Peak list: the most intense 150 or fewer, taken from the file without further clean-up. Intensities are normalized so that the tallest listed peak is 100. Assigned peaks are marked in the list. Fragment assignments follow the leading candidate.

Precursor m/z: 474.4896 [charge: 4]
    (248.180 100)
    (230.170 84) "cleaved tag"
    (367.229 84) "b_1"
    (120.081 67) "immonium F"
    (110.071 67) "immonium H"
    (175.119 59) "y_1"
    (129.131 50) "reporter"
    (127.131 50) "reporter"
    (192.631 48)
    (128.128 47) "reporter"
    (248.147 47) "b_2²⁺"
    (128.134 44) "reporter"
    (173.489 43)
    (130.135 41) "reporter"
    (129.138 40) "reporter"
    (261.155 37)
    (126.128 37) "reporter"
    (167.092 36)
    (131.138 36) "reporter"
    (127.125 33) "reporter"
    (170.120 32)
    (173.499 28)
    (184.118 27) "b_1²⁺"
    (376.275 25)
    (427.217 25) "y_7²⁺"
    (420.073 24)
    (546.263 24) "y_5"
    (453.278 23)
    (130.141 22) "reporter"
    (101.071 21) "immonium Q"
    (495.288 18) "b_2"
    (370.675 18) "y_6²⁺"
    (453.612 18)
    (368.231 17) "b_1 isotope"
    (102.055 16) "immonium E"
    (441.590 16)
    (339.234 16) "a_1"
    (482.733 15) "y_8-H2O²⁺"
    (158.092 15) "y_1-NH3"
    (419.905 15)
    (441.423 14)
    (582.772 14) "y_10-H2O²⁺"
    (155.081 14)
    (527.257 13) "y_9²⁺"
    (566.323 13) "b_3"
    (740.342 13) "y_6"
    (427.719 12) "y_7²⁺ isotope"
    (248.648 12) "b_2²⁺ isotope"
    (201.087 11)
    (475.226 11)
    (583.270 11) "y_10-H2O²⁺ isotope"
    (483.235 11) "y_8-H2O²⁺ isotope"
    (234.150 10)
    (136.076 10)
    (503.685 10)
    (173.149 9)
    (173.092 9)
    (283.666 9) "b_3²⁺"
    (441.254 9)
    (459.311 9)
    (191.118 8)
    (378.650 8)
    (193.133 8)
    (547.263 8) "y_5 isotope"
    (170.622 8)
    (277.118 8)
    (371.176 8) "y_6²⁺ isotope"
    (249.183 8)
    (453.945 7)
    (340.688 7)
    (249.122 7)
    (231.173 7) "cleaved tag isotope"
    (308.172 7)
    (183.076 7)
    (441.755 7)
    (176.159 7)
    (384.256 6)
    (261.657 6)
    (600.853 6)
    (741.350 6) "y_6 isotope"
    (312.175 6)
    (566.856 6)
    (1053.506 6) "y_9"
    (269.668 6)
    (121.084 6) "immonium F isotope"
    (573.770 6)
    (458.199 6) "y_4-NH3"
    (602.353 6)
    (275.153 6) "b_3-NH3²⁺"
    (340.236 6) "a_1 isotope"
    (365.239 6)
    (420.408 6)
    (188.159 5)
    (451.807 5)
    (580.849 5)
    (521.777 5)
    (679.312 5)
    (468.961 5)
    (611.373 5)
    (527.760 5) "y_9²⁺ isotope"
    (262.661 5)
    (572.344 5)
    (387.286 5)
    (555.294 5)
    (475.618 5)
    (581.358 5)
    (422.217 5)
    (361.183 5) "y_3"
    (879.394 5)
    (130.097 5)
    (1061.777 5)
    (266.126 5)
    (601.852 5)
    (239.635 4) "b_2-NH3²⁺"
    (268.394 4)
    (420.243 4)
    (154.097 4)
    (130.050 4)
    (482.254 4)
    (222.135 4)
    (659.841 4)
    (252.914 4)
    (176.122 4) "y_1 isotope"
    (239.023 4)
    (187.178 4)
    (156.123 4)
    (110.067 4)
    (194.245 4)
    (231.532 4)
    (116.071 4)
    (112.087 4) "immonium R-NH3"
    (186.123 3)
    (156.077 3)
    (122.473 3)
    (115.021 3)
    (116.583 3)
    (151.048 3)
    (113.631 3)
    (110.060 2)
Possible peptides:
  [+229.1629]-HQAFEAELH[+57.0215]ANADR: 90%
PTMs: a TMT 6/10/11-plex tag on the N-terminus and carbamidomethylation on H9
Error: +0.4 ppm
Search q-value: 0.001
Measured neutral mass: 1893.929 Da

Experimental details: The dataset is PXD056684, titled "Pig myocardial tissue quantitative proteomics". The material is from Sus scrofa domesticus. Recorded for this sample: strain: Large White; material: myocardial tissue. Digestion enzyme: trypsin. MS instrument: Orbitrap Fusion | fragmentation: HCD.